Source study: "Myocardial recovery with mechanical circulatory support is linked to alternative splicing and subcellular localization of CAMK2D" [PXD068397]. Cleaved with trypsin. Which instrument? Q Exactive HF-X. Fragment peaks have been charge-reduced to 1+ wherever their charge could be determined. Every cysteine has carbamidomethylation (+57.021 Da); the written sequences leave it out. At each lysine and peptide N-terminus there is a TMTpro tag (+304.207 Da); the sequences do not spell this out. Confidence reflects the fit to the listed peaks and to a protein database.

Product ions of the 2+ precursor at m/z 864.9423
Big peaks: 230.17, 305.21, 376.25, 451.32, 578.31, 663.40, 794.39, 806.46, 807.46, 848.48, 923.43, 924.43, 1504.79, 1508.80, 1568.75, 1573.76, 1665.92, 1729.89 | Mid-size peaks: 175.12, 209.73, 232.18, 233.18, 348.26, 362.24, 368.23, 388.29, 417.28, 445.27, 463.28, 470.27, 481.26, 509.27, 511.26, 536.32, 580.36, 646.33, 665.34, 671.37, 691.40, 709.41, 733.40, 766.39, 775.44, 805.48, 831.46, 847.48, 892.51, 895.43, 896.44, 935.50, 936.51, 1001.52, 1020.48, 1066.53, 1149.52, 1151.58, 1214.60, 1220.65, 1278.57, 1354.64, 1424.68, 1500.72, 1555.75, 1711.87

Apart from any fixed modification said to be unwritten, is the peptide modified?
No.

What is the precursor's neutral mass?
1727.870 Da, which is the difference m/z − 1.00728 multiplied by 2.

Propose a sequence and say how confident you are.
ASDSEEPEEK
Reliability: 0.99

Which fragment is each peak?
[(451.32, "y1"), (580.36, "y2"), (709.41, "y3"), (806.46, "y4"), (935.50, "y5"), (1151.58, "y7"), (376.25, "b1"), (463.28, "b2"), (578.31, "b3"), (665.34, "b4"), (794.39, "b5"), (923.43, "b6"), (1020.48, "b7"), (1149.52, "b8"), (1278.57, "b9"), (691.40, "y3-H2O"), (445.27, "b2-H2O"), (348.26, "a1"), (766.39, "a5"), (895.43, "a6"), (305.21, "whole tag"), (896.44, "a6 iso1"), (936.51, "y5 iso1")]

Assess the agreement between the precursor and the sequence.
The mass error is -0.6 ppm, as the calculated m/z is 864.9428.

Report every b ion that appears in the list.
b1, b2, b3, b4, b5, b6, b7, b8 and b9.

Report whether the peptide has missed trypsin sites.
No missed cleavages.

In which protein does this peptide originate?
Endoplasmic reticulum junction formation protein lunapark (LNPK, Q9C0E8), residues 383 to 392.